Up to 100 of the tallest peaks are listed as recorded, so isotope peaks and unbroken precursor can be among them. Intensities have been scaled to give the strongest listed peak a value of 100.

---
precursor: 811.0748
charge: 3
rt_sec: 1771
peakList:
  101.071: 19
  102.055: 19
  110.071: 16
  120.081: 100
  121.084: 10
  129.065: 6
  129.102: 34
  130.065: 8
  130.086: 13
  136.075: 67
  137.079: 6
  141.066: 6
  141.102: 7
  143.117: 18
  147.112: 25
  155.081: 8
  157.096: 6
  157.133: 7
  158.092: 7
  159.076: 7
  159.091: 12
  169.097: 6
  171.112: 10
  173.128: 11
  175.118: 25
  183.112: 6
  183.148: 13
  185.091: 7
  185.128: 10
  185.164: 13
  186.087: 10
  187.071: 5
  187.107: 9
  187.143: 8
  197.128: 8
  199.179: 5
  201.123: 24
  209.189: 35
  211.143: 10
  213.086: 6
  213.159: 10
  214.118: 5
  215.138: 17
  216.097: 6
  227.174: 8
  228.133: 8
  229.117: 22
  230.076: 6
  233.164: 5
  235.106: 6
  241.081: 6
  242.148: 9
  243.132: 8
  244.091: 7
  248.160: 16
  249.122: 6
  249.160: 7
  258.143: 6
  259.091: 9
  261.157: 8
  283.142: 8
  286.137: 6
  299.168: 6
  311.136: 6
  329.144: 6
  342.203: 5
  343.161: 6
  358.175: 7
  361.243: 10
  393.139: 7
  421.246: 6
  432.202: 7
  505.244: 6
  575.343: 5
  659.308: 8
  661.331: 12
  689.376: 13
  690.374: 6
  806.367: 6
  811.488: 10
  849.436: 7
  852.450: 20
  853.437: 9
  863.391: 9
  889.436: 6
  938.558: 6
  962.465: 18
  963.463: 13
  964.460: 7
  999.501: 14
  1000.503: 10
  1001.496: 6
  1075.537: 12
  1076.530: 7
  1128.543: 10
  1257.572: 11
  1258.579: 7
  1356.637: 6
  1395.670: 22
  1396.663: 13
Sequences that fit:
#1 VSDPIM[+15.9949]FGVIVEEFYNDVLTK (confidence 0.99)
Elemental formula: C112H171N23O35S
Precursor mass error: -0.1 ppm
Bond coverage: 15 of 20
Peak annotations: 102.055 [Imm-E]; 120.081 [Imm-F]; 121.084 [Imm-F isotope]; 129.102 [y1-H2O]; 130.086 [y1-NH3]; 136.075 [Imm-Y]; 137.079 [Imm-Y isotope]; 147.112 [y1]; 169.097 [b2-H2O]; 187.107 [b2]; 248.160 [y2]; 329.144 [int. NDV]; 342.203 [int. IVE]; 361.243 [y3]; 393.139 [int. YND]; 505.244 [int. PIM[+15.9949]F]; 575.343 [y5]; 659.308 [b6]; 661.331 [int. PIM[+15.9949]FGV]; 689.376 [y6]; 690.374 [y6 isotope]; 806.367 [b7]; 852.450 [y7]; 863.391 [b8]; 962.465 [b9]; 963.463 [b9 isotope]; 964.460 [b9 2nd isotope]; 999.501 [y8]; 1000.503 [y8 isotope]; 1075.537 [b10]; 1128.543 [y9]; 1257.572 [y10]; 1258.579 [y10 isotope]; 1356.637 [y11]

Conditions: Digested with trypsin. Acquisition: HCD on Q Exactive HF.